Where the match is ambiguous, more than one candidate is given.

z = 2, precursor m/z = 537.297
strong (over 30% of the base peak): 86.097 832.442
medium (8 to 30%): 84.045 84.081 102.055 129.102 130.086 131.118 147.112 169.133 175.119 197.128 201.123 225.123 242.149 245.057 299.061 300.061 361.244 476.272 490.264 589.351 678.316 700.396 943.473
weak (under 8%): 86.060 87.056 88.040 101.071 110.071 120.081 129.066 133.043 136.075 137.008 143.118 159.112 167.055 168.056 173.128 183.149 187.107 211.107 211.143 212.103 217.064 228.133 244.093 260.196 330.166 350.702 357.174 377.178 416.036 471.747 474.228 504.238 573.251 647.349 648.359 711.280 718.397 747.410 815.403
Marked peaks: {"147.11": "y1", "260.20": "y2", "361.24": "y3", "476.27": "y4", "589.35": "y5", "718.40": "y6", "832.44": "y7", "242.15": "b2", "129.10": "y1-H2O", "130.09": "y1-NH3", "700.40": "y6-H2O", "350.70": "y6-H2O++", "815.40": "y7-NH3", "943.47": "y8-NH3", "471.75": "y8-H2O++", "225.12": "b2-NH3", "244.09": "int(NE)", "330.17": "int(LDT)", "357.17": "int(NEL)", "84.05": "imm(E-H2O)", "84.08": "imm(K-NH3)", "86.10": "imm(L/I)", "87.06": "imm(N)", "88.04": "imm(D)", "101.07": "imm(Q)", "102.06": "imm(E)"}
Match: LQNELDTLK (confidence 99%)
PTMs: none | Calculated mass: 1072.5764 Da | Bonds covered: 7 of 8 | Observed mass: 1072.579 Da | Order not fixed by the main ion series: L1-Q2

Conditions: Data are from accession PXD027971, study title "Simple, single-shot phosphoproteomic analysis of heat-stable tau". Organisms in this study: Macaca mulatta and Rattus norvegicus. Conditions of this sample: material: dorsolateral prefrontal cortex; time: 19.5 years of age; age group: aged, low tau phosphorylation; extract: heat-stable fraction, total lysate (unenriched). The digesting enzyme was trypsin. MS/MS acquired on Q Exactive.